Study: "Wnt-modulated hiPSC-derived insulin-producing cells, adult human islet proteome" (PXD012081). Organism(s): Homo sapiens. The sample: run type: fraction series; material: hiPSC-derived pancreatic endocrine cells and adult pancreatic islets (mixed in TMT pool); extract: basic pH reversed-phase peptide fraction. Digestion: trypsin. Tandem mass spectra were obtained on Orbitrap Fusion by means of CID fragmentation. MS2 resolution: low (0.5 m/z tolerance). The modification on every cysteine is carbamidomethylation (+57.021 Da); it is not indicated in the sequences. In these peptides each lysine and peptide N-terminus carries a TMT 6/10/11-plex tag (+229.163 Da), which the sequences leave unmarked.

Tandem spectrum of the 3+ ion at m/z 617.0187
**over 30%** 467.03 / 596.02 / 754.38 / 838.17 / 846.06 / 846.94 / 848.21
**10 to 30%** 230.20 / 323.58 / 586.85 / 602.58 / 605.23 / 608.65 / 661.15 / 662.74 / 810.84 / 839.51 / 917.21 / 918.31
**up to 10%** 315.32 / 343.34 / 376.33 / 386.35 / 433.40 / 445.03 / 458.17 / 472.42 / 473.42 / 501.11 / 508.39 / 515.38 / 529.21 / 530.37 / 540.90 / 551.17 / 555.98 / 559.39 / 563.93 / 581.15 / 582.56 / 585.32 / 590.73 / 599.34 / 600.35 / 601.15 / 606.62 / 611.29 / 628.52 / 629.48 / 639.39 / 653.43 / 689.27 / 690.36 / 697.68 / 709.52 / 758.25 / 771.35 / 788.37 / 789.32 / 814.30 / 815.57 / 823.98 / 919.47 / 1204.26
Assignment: LWCVETGEIKR
Assignment confidence: confident
Modified residues: only the fixed ones
Mass error: +0.5 ppm
Share of listed intensity explained: 33%
Bonds covered: 7 of 10
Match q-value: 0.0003
From protein: Target of rapamycin complex subunit LST8 (MLST8, Q9BVC4)
Species: Homo sapiens
Neutral mass: 1848.034 Da
Peak annotations: 323.58 y3++ | 343.34 b1 | 467.03 y6++ | 529.21 b2 | 581.15 y8++ | 602.58 b8++ | 661.15 y9++ or a3 | 689.27 b3 | 690.36 b3 iso1 | 754.38 y10++ | 788.37 b4 | 789.32 b4 iso1 | 838.17 b10++ | 917.21 b5